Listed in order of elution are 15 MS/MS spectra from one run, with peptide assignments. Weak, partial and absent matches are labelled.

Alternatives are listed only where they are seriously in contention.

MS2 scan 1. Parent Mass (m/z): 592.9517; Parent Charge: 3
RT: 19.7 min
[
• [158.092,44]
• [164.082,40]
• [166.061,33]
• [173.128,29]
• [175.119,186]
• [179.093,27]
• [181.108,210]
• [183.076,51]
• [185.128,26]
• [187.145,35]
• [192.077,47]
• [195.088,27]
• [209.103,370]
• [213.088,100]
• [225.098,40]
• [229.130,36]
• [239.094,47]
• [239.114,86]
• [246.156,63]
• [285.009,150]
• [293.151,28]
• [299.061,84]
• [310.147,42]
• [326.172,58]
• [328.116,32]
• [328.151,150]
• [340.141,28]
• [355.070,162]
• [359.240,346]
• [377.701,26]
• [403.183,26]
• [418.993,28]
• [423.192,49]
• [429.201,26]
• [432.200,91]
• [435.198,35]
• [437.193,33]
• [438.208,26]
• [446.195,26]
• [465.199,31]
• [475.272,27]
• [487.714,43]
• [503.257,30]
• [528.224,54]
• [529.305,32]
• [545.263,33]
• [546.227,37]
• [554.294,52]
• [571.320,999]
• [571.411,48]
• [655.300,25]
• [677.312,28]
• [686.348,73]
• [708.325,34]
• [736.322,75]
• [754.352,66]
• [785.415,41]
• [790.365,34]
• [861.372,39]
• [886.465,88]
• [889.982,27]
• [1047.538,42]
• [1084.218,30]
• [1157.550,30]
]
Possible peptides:
* HAHTYGSHTVDPDLAR 99%
Modifications: none
Calculated monoisotopic mass: 1775.8339 Da
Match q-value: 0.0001
Precursor neutral mass: 1775.833 Da
Peak annotations: y1 (175.119) | y2 (246.156) | y3 (359.240) | y5 (571.320) | y6 (686.348) | y7 (785.415) | y8 (886.465) | b2 (209.103) | b8²⁺ (446.195) | y1-NH3 (158.092) | y2-NH3 (229.130) | y5-NH3 (554.294) | y9-H2O²⁺ (503.257) | b3-H2O (328.151) | b4-H2O (429.201) | b7-H2O (736.322) | b8-H2O²⁺ (437.193) | b9-H2O²⁺ (487.714) | a2 (181.108) | internal LA (185.128) | internal DP (213.088) | internal SH (225.098) | internal HT (239.114) | internal PDL (326.172) | internal DPD (328.116)

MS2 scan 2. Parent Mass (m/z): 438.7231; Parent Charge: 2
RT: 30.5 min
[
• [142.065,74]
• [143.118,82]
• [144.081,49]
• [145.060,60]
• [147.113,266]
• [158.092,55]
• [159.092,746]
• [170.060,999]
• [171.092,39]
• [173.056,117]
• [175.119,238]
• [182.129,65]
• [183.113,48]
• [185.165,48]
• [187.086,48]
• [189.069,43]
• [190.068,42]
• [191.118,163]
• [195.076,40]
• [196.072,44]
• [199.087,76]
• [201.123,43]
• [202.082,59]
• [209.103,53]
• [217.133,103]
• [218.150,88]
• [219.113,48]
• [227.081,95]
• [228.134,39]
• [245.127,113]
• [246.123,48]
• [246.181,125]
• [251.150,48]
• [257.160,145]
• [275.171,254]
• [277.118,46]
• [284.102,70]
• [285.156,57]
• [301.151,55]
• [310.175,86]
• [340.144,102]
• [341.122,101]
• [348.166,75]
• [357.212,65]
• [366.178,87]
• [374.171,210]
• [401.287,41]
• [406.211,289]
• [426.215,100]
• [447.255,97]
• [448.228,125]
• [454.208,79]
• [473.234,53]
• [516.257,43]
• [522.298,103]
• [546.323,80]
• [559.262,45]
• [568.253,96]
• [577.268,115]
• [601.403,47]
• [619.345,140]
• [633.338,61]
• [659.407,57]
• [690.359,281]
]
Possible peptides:
* WGGGIMGAK 99%
Modifications: none
Calculated monoisotopic mass: 875.4324 Da
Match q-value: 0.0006
Precursor neutral mass: 875.432 Da
Peak annotations: y1 (147.113) | y2 (218.150) | y3 (275.171) | y4 (406.211) | y7 (633.338) | y8 (690.359) | y2-NH3 (201.123) | y3-H2O (257.160) | b4-H2O (340.144) | internal GGI (228.134) | internal GGGI (285.156) | imm W (159.092)

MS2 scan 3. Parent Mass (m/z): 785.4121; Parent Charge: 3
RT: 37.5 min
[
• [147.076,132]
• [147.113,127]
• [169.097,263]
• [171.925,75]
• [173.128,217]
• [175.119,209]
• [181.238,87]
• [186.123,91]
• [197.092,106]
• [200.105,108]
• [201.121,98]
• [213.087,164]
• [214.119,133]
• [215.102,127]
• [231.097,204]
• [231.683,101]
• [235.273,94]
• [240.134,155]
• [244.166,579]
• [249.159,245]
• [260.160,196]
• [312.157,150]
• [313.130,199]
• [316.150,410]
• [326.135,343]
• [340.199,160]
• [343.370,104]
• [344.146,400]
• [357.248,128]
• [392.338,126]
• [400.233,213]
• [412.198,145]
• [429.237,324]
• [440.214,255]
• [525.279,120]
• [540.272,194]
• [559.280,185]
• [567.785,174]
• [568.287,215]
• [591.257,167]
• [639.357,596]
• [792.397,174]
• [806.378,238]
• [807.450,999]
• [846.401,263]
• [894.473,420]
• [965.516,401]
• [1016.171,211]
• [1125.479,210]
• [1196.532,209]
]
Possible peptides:
* QAAAEHLAAVDGAAIASPAPAAPAGR 90%
Modifications: none
Calculated monoisotopic mass: 2353.2139 Da
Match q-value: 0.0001
Precursor neutral mass: 2353.214 Da
Peak annotations: y1 (175.119) | y4 (400.233) | y7 (639.357) | y9 (807.450) | y10 (894.473) | y11 (965.516) | b2 (200.105) | b8 (792.397) | b12²⁺ (567.785) | y6-NH3 (525.279) | b6-NH3 (591.257) | b9-NH3 (846.401) | internal AAA (214.119) | internal APA (240.134) | b12²⁺ 13C (568.287)

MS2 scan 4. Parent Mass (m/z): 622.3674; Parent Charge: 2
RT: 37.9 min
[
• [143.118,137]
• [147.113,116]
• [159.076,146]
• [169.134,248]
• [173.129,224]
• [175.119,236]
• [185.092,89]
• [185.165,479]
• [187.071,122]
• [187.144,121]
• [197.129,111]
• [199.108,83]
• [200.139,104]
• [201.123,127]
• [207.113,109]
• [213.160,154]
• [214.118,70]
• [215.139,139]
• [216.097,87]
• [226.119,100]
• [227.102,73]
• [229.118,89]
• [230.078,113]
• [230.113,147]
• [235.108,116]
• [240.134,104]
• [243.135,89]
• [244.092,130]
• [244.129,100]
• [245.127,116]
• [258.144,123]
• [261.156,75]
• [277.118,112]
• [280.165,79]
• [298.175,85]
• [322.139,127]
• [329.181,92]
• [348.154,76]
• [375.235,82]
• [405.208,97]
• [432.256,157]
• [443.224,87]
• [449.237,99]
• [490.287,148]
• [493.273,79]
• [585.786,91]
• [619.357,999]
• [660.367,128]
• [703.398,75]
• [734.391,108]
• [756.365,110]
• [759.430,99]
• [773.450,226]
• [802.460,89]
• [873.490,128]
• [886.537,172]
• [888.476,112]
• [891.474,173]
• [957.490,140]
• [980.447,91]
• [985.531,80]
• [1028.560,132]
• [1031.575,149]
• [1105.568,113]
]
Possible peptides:
* LVSAAVNVTLEK 99%
Modifications: none
Calculated monoisotopic mass: 1242.7184 Da
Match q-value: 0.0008
Precursor neutral mass: 1242.720 Da
Peak annotations: y1 (147.113) | y4 (490.287) | y6 (703.398) | y7 (802.460) | y10 (1031.575) | b2 (213.160) | y2-H2O (258.144) | a2 (185.165)

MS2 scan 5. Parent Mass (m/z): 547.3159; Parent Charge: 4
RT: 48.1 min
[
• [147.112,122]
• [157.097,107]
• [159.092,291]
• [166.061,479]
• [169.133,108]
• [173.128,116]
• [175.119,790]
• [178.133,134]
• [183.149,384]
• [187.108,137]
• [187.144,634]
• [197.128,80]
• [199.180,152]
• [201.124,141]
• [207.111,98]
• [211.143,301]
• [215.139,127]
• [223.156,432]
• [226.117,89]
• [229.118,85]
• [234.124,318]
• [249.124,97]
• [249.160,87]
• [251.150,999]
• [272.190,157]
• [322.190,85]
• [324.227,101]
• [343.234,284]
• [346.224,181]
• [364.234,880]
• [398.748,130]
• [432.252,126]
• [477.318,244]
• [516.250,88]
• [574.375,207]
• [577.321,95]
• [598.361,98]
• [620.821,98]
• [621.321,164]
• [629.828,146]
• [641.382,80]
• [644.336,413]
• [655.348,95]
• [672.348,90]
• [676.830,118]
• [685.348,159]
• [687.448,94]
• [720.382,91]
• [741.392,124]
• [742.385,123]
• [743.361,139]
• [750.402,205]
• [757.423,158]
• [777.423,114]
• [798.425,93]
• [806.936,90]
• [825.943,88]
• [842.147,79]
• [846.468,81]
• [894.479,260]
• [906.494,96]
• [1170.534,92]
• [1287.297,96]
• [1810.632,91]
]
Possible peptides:
* IHLIPLLQAEEDRDLVRR 90%
Modifications: none
Calculated monoisotopic mass: 2185.2331 Da
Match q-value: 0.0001
Precursor neutral mass: 2185.234 Da
Peak annotations: y1 (175.119) | y4²⁺ (272.190) | y10²⁺ (629.828) | y12²⁺ (750.402) | y13²⁺ (806.936) | b2 (251.150) | b3 (364.234) | b4 (477.318) | b5 (574.375) | b6 (687.448) | y6-H2O²⁺ (398.748) | y10-H2O²⁺ (620.821) | y11-NH3²⁺ (685.348) | y12-H2O²⁺ (741.392) | y13-NH3²⁺ (798.425) | y14-H2O²⁺ (846.468) | b3-H2O (346.224) | a2 (223.156) | internal IP-CO (183.149) | internal DL-CO (201.124) | internal IP (211.143) | internal DL (229.118) | internal LIP (324.227)

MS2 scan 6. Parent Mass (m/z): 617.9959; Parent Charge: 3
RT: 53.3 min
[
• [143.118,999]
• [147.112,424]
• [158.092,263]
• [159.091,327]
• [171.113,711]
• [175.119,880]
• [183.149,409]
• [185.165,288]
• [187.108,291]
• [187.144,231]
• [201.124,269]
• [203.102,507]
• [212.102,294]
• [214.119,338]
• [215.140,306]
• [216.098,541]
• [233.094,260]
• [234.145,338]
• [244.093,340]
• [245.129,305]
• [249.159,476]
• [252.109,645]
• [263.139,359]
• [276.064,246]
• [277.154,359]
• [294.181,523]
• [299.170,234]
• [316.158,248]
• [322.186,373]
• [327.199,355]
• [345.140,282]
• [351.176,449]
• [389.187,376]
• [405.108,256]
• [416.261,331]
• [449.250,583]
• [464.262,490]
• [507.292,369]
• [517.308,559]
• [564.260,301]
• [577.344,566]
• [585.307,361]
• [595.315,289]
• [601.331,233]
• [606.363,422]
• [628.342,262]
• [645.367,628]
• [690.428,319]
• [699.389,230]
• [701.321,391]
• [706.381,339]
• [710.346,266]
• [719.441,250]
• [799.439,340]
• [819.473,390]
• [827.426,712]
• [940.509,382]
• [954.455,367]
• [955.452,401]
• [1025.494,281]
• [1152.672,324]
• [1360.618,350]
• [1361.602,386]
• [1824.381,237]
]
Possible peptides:
* HNVLLIC[+57.0215]DEIQTGIAR 99%
Modifications: carbamidomethylation on C7
Calculated monoisotopic mass: 1850.9673 Da
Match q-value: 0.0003
Precursor neutral mass: 1850.966 Da
Peak annotations: y1 (175.119) | y4 (416.261) | y5 (517.308) | y6 (645.367) | b2 (252.109) | b3 (351.176) | b4 (464.262) | b5 (577.344) | b6 (690.428) | y1-NH3 (158.092) | y6-NH3 (628.342) | b12-NH3²⁺ (710.346) | internal NVL (327.199) | internal C[+57.0215]DE (405.108)
Further peaks fit a co-eluting peptide: AVTNEIVNVFK, charge 2, m/z 617.35; its peaks: y1 (147.112) | b2 (171.113) | y2 (294.181) | y4 (507.292) | y5 (606.363) | y6 (719.441) | b9 (940.509)

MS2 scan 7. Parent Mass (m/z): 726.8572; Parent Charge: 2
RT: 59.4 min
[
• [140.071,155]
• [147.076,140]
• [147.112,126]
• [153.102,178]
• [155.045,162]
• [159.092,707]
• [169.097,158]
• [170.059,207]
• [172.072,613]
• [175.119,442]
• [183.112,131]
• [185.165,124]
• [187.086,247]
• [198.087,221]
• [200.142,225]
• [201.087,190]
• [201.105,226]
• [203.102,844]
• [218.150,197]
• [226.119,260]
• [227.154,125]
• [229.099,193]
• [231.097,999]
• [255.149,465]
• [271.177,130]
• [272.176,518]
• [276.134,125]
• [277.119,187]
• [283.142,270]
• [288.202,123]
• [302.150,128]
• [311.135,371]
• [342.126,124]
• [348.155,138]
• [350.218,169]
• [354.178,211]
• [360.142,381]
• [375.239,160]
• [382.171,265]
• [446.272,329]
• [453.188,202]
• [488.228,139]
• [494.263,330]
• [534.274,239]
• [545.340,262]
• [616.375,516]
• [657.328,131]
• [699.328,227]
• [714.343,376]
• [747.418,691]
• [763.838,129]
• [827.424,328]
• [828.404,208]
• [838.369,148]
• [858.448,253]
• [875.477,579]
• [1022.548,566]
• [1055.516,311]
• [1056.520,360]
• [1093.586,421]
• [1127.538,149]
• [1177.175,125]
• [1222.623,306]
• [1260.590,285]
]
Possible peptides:
* TEEAFQMAVASLR 90%
Modifications: none
Calculated monoisotopic mass: 1451.7079 Da
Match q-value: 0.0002
Precursor neutral mass: 1451.700 Da
Peak annotations: y1 (175.119) | y2 (288.202) | y3 (375.239) | y4 (446.272) | y5 (545.340) | y6 (616.375) | y7 (747.418) | y8 (875.477) | y9 (1022.548) | y10 (1093.586) | y11 (1222.623) | b2 (231.097) | b3 (360.142) | y2-NH3 (271.177) | y8-NH3 (858.448) | b3-H2O (342.126) | b12-H2O (1260.590) | a2 (203.102) | internal EA (201.087) | internal FQ (276.134) | internal EAF (348.155)

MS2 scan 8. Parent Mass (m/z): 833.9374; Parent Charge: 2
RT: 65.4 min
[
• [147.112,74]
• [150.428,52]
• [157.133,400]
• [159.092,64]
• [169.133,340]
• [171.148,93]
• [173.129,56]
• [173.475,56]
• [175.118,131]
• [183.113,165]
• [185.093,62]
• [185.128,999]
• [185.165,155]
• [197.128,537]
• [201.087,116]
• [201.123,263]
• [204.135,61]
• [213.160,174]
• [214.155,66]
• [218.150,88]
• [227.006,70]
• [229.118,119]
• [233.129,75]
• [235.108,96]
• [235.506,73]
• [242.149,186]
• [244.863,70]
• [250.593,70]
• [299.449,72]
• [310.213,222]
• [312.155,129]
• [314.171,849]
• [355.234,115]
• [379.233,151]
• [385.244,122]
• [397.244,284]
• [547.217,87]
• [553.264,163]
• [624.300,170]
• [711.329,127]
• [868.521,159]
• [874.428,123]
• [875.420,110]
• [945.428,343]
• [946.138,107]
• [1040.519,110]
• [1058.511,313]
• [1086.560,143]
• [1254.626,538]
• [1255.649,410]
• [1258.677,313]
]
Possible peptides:
* LAEVPVISFSAGDYAK 99%
Modifications: none
Calculated monoisotopic mass: 1665.8614 Da
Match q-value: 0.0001
Precursor neutral mass: 1665.860 Da
Peak annotations: y1 (147.112) | y2 (218.150) | y5 (553.264) | y6 (624.300) | y7 (711.329) | y9 (945.428) | y10 (1058.511) | y12 (1254.626) | b2 (185.128) | b3 (314.171) | y2-NH3 (201.123) | y10-H2O (1040.519) | a2 (157.133) | internal VP-CO (169.133) | internal VI-CO (185.165) | internal VP (197.128) | internal AE (201.087) | internal VI (213.160) | internal EV (229.118) | internal SF (235.108) | internal PVI (310.213) | internal PVIS (397.244)

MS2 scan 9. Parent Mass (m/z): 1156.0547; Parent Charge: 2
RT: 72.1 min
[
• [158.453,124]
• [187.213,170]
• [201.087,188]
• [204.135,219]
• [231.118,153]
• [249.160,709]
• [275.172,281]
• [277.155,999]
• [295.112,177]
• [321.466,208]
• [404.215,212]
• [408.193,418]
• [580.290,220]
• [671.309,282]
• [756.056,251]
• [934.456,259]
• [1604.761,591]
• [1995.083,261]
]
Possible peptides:
* LYMVAEPMAEELC[+57.0215]KEIEAGK 90%
Modifications: carbamidomethylation on C13
Calculated monoisotopic mass: 2310.0946 Da
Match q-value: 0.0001
Precursor neutral mass: 2310.095 Da
Peak annotations: y2 (204.135) | y3 (275.172) | y4 (404.215) | y8 (934.456) | y14 (1604.761) | b2 (277.155) | b3 (408.193) | y10-NH3²⁺ (580.290) | a2 (249.160) | internal AE (201.087) | internal MV (231.118) | internal YM (295.112) | internal PMAEEL (671.309)

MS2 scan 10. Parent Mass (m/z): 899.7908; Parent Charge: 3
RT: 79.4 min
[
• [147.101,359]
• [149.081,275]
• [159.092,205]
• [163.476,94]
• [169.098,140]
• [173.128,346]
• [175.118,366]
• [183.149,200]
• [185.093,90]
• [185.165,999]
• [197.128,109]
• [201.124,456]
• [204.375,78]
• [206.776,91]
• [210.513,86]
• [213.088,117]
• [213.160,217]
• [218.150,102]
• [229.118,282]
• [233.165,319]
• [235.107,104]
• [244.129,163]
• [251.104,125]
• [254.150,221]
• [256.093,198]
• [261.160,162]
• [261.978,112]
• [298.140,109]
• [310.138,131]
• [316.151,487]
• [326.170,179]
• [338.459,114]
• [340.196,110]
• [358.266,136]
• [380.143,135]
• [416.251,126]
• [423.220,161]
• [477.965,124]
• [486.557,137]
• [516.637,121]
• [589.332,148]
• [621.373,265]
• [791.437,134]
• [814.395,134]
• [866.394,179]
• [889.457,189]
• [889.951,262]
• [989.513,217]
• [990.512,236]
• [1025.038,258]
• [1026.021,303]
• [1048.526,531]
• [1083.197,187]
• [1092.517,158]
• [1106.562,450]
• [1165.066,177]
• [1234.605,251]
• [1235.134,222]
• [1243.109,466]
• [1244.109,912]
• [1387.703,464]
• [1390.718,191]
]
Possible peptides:
* VIGTDYASLFSRPLEPANIYWER 90%
Modifications: none
Calculated monoisotopic mass: 2696.3599 Da
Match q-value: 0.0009
Precursor neutral mass: 2696.351 Da
Peak annotations: y1 (175.118) | y8 (1048.526) | y11 (1387.703) | y14²⁺ (889.457) | y16²⁺ (989.513) | y17²⁺ (1025.038) | y18²⁺ (1106.562) | y21²⁺ (1243.109) | b2 (213.160) | y21-NH3²⁺ (1234.605) | b13-NH3 (1390.718) | a2 (185.165) | internal EPA (298.140) | internal TDY (380.143) | imm W (159.092) | y14²⁺ 13C (889.951)

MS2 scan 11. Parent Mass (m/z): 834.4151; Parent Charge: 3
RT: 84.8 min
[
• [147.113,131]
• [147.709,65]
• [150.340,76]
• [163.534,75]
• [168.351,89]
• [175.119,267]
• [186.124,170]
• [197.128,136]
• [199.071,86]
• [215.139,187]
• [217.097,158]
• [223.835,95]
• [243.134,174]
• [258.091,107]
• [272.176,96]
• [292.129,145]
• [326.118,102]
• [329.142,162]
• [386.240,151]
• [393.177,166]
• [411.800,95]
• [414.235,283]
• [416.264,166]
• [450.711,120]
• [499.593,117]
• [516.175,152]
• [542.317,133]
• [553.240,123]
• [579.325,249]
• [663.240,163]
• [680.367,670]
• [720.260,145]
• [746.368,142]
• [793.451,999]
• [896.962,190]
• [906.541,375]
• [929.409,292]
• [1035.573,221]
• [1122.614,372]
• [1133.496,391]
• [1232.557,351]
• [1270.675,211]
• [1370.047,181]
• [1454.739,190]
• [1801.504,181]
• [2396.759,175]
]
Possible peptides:
* KGEVPC[+57.0215]EEFGVFSEILTYQIR 99%
Modifications: carbamidomethylation on C6
Calculated monoisotopic mass: 2500.2308 Da
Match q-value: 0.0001
Precursor neutral mass: 2500.223 Da
Peak annotations: y1 (175.119) | y3 (416.264) | y4 (579.325) | y5 (680.367) | y6 (793.451) | y7 (906.541) | y8 (1035.573) | y9 (1122.614) | b2 (186.124) | b4 (414.235) | b8 (929.409) | b10 (1133.496) | b11 (1232.557) | a4 (386.240) | internal VP (197.128) | internal LT (215.139) | internal EI (243.134) | internal PC[+57.0215] (258.091) | internal YQ (292.129) | internal TYQ (393.177) | internal PC[+57.0215]EE (516.175) | internal PC[+57.0215]EEF (663.240)

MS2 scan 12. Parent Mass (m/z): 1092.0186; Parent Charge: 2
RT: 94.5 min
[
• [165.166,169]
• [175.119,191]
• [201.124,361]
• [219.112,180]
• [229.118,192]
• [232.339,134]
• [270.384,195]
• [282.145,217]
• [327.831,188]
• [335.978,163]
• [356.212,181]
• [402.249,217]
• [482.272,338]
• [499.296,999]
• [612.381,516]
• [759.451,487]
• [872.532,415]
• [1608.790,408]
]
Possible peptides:
* EVAFEDGDDDAFLFLPNLR 90%
Modifications: none
Calculated monoisotopic mass: 2182.0219 Da
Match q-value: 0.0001
Precursor neutral mass: 2182.023 Da
Peak annotations: y1 (175.119) | y3 (402.249) | y4 (499.296) | y5 (612.381) | y6 (759.451) | y7 (872.532) | b2 (229.118) | y4-NH3 (482.272) | b3-H2O (282.145) | a2 (201.124) | internal AF (219.112)

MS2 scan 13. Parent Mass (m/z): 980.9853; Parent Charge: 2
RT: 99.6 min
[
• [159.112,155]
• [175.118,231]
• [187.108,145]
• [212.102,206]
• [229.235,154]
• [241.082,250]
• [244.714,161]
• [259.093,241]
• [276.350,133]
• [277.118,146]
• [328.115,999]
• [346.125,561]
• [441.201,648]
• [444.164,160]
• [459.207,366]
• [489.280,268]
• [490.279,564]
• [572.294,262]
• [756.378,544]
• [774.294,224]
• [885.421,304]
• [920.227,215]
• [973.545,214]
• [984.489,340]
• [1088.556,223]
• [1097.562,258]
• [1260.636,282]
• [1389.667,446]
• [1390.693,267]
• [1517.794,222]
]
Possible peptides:
* [+42.0106]-SESLLEYLVEHEPAFR 99%
Modifications: acetylation on the N-terminus
Calculated monoisotopic mass: 1959.9578 Da
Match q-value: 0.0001
Precursor neutral mass: 1959.956 Da
Peak annotations: y1 (175.118) | y4 (490.279) | y6 (756.378) | y7 (885.421) | y8 (984.489) | y9 (1097.562) | y10 (1260.636) | y11 (1389.667) | b2 (259.093) | b3 (346.125) | b4 (459.207) | b5 (572.294) | b2-H2O (241.082) | b3-H2O (328.115) | b4-H2O (441.201)

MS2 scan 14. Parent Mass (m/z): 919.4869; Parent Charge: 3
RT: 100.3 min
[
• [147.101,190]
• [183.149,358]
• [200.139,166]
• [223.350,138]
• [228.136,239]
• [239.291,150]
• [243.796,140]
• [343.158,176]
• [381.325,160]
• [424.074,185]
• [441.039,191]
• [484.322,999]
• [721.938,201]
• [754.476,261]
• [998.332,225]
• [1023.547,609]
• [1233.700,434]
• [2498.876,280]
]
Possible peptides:
* NLLEDLGDDVASAPIPIPNVNDPVLR 60%
Precursor neutral mass: 2755.439 Da
Peak annotations: y4 (484.322) | y9 (1023.547) | y11 (1233.700) | b2 (228.136) | a2 (200.139)

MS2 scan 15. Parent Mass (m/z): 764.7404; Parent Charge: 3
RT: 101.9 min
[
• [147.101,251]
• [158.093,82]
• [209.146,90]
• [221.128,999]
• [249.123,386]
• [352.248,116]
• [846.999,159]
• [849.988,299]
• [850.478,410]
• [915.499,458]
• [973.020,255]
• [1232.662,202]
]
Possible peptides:
* TFVDMPTIRPLEEVIAAFSR 60%
Precursor neutral mass: 2291.199 Da
Peak annotations: y15²⁺ (849.988) | y16²⁺ (915.499) | y17²⁺ (973.020) | b2 (249.123) | y1-NH3 (158.093) | a2 (221.128)

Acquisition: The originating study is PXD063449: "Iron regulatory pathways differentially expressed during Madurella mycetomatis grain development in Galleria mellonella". Organism(s): Madurella mycetomatis. Experimental condition: strain: MM55; material: mycelia; treatment: iron limitation; time: 7 days; medium: iron-deplete yeast nitrogen base with glucose and glutamine, pH 6.5; extract: SDS lysate, FASP tryptic digest. The enzyme used for digestion was trypsin. Setup: Q Exactive, HCD.